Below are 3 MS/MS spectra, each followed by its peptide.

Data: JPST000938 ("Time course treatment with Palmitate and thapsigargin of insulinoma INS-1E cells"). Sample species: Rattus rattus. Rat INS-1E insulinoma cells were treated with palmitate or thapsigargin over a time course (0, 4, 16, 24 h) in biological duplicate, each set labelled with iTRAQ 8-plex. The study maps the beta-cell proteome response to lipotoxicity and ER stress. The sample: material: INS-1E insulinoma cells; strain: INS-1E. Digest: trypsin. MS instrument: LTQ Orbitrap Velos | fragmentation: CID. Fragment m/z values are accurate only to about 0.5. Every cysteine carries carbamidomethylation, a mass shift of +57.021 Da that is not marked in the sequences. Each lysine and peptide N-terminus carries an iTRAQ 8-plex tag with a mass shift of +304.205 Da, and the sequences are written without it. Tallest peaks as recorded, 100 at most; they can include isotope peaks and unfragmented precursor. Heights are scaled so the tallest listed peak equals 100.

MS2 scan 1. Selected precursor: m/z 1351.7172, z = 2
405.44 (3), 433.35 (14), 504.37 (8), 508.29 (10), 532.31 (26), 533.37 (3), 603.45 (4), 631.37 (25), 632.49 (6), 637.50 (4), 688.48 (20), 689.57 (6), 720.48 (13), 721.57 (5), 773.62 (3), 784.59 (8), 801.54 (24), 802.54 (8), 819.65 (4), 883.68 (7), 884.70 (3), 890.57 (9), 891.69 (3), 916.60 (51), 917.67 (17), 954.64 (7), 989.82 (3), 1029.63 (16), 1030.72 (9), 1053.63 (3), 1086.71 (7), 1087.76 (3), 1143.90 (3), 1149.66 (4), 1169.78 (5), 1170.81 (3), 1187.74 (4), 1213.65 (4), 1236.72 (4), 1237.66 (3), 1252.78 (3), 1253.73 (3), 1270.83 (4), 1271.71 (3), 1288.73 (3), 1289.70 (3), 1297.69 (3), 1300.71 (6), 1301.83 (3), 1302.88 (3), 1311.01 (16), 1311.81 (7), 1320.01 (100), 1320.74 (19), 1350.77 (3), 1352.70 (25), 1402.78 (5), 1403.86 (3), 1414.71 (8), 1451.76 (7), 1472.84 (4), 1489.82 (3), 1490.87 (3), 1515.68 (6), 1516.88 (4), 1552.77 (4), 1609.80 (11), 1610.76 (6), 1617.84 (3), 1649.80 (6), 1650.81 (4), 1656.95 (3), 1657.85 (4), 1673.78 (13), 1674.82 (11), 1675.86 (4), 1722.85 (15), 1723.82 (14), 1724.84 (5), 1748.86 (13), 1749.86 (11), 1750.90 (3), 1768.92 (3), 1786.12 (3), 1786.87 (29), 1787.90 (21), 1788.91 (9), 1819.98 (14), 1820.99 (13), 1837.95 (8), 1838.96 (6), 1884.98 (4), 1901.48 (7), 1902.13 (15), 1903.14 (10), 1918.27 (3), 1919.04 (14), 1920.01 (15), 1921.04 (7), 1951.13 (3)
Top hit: GAVVGIDLGTTNSCVAVM[Oxidation]EGK
Assignment confidence: 99%
Alternatives: none in contention
Mods: oxidation on M18
Elemental formula: C100[13C]14H196N30[15N]2O38S2
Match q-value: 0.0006
Interpreted peaks:
433.35: b2 or y1-18
504.37: a3
508.29: y2
532.31: b3
533.37: b3 isotope
603.45: a4
631.37: b4
632.49: b4 isotope
637.50: y3
688.48: b5
689.57: b5 isotope
773.62: a6
784.59: y4 or b6-17
801.54: b6
802.54: b6 isotope
916.60: b7
917.67: b7 isotope
954.64: y6
1029.63: b8
1030.72: b8 isotope
1053.63: y7
1086.71: b9
1087.76: b9 isotope
1169.78: b10-18
1170.81: b10-18 isotope
1187.74: b10
1213.65: y8
1270.83: b11-18
1271.71: b11-18 isotope
1288.73: b11
1289.70: b11 isotope
1300.71: y9
1301.83: y9 isotope
1402.78: b12
1403.86: b12 isotope
1414.71: y10
1472.84: b13-17
1489.82: b13
1490.87: b13 isotope
1515.68: y11
1516.88: y11 isotope
1649.80: b14
1650.81: b14 isotope
1673.78: y13
1674.82: y13 isotope
1748.86: b15
1749.86: b15 isotope
1768.92: y14-18
1786.87: y14
1787.90: y14 isotope
1819.98: b16
1820.99: b16 isotope
1884.98: y15-17
1902.13: y15 or b17-17
1919.04: b17
1920.01: b17 isotope

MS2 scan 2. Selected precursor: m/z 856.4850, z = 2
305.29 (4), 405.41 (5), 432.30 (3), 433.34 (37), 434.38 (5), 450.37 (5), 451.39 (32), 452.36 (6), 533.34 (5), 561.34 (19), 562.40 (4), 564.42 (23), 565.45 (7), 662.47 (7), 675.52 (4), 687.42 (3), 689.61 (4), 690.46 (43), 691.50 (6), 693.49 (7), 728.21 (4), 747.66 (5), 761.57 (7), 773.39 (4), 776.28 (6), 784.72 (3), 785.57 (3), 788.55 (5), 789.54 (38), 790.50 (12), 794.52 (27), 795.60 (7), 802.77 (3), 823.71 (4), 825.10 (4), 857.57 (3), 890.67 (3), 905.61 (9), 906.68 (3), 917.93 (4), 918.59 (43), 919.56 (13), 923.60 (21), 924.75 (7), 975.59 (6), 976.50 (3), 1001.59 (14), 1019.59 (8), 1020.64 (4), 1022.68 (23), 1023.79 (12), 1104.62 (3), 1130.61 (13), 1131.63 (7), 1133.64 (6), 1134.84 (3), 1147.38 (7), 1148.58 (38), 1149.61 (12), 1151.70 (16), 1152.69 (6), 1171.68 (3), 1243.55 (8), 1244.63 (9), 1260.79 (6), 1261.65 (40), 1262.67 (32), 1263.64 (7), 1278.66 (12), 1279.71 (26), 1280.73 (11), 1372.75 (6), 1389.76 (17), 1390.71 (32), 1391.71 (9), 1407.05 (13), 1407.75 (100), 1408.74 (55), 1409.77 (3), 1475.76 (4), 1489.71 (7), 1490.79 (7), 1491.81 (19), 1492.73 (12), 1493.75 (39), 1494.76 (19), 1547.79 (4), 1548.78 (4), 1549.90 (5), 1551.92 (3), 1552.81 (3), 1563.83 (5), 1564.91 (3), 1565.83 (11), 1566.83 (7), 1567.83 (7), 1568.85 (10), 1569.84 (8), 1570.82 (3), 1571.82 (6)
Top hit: QQEVETELK
Assignment confidence: 99%
Alternatives: none in contention
Mods: only the fixed ones
Elemental formula: C60[13C]14H126N18[15N]2O25
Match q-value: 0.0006
Interpreted peaks:
405.41: a1
433.34: b1
451.39: y1
452.36: y1 isotope
533.34: a2
561.34: b2
562.40: b2 isotope
564.42: y2
565.45: y2 isotope
662.47: a3
675.52: y3-18
690.46: b3
691.50: b3 isotope
693.49: y3
789.54: b4
790.50: b4 isotope
794.52: y4
795.60: y4 isotope
905.61: y5-18
906.68: y5-18 isotope
918.59: b5
919.56: b5 isotope
923.60: y5
924.75: y5 isotope
1001.59: b6-18
1019.59: b6
1020.64: b6 isotope
1022.68: y6
1023.79: y6 isotope
1130.61: b7-18
1133.64: y7-18
1134.84: y7-18 isotope
1148.58: b7
1149.61: b7 isotope
1151.70: y7
1152.69: y7 isotope
1244.63: b8-17
1261.65: b8
1262.67: b8 isotope
1279.71: y8
1280.73: y8 isotope

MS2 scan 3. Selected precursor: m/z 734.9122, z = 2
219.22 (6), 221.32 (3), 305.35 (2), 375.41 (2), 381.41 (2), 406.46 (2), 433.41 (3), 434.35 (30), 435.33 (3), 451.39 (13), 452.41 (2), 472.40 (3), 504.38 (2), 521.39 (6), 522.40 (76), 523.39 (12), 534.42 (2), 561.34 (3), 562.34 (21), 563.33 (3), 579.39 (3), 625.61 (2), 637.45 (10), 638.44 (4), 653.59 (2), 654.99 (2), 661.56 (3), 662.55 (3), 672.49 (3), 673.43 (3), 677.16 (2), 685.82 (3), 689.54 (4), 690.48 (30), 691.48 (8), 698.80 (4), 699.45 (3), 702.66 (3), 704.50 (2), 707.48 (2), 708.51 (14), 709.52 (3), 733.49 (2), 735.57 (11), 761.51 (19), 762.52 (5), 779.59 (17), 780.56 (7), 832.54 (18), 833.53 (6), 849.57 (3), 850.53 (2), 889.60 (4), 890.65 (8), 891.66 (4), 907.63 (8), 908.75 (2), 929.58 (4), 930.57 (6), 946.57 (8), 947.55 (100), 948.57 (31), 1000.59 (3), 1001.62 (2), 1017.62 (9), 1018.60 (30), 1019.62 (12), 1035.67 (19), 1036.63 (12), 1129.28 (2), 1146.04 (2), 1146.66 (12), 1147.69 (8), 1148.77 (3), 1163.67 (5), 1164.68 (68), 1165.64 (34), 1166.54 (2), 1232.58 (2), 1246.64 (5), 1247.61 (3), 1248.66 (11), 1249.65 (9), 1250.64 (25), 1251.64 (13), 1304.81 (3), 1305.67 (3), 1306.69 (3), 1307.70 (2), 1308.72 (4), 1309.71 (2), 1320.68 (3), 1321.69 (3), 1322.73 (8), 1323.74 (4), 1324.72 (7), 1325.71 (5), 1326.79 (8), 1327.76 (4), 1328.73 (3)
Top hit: EQQAADAK
Assignment confidence: 99%
Alternatives: none in contention
Mods: only the fixed ones
Elemental formula: C48[13C]14H105N17[15N]2O21
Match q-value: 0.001
Interpreted peaks:
433.41: y1-18
434.35: b1
435.33: b1 isotope
451.39: y1
452.41: y1 isotope
504.38: y2-18
522.40: y2
523.39: y2 isotope
534.42: a2
562.34: b2
563.33: b2 isotope
637.45: y3
638.44: y3 isotope
662.55: a3
672.49: b3-18
690.48: b3
708.51: y4
709.52: y4 isotope
761.51: b4
779.59: y5
780.56: y5 isotope
832.54: b5
833.53: b5 isotope
889.60: y6-18
890.65: y6-17
891.66: y6-17 isotope
907.63: y6
908.75: y6 isotope
929.58: b6-18
930.57: b6-17
947.55: b6
948.57: b6 isotope
1000.59: b7-18
1017.62: y7-18
1018.60: b7
1019.62: b7 isotope
1035.67: y7
1036.63: y7 isotope